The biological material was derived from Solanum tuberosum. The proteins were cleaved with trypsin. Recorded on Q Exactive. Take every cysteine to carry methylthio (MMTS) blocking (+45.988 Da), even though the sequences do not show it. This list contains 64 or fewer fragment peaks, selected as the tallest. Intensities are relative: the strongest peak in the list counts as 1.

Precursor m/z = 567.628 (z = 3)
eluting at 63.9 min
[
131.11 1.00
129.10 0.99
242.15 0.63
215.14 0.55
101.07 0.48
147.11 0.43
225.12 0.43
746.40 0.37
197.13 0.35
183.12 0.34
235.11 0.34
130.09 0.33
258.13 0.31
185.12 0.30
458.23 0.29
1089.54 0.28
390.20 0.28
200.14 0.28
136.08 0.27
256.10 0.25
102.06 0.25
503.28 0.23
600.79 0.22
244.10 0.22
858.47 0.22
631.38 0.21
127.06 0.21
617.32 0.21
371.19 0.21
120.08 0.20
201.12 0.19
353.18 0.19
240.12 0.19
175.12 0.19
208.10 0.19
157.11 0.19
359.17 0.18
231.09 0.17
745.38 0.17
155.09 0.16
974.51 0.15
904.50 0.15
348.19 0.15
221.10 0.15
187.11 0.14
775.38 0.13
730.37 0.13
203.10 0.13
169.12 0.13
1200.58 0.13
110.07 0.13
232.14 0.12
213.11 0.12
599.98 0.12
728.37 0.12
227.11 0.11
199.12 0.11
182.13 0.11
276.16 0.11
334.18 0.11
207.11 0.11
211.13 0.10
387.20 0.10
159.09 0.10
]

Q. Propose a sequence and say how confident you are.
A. LQEIQDDLDKINEK 99%

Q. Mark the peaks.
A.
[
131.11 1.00 ?
129.10 0.99 ?
242.15 0.63 b2
215.14 0.55 ?
101.07 0.48 ?
147.11 0.43 y1
225.12 0.43 b2-NH3
746.40 0.37 y6
197.13 0.35 ?
183.12 0.34 ?
235.11 0.34 ?
130.09 0.33 y1-NH3
258.13 0.31 ?
185.12 0.30 ?
458.23 0.29 ?
1089.54 0.28 y9
390.20 0.28 y3
200.14 0.28 ?
136.08 0.27 ?
256.10 0.25 ?
102.06 0.25 imm E
503.28 0.23 y4
600.79 0.22 y10-NH3++
244.10 0.22 ?
858.47 0.22 ?
631.38 0.21 y5
127.06 0.21 ?
617.32 0.21 ?
371.19 0.21 b3
120.08 0.20 ?
201.12 0.19 ?
353.18 0.19 b3-H2O
240.12 0.19 ?
175.12 0.19 ?
208.10 0.19 ?
157.11 0.19 ?
359.17 0.18 ?
231.09 0.17 ?
745.38 0.17 ?
155.09 0.16 ?
974.51 0.15 y8
904.50 0.15 ?
348.19 0.15 ?
221.10 0.15 ?
187.11 0.14 ?
775.38 0.13 ?
730.37 0.13 y12++
203.10 0.13 ?
169.12 0.13 ?
1200.58 0.13 y10-NH3
110.07 0.13 ?
232.14 0.12 ?
213.11 0.12 ?
599.98 0.12 ?
728.37 0.12 ?
227.11 0.11 ?
199.12 0.11 ?
182.13 0.11 ?
276.16 0.11 y2
334.18 0.11 ?
207.11 0.11 ?
211.13 0.10 ?
387.20 0.10 ?
159.09 0.10 ?
]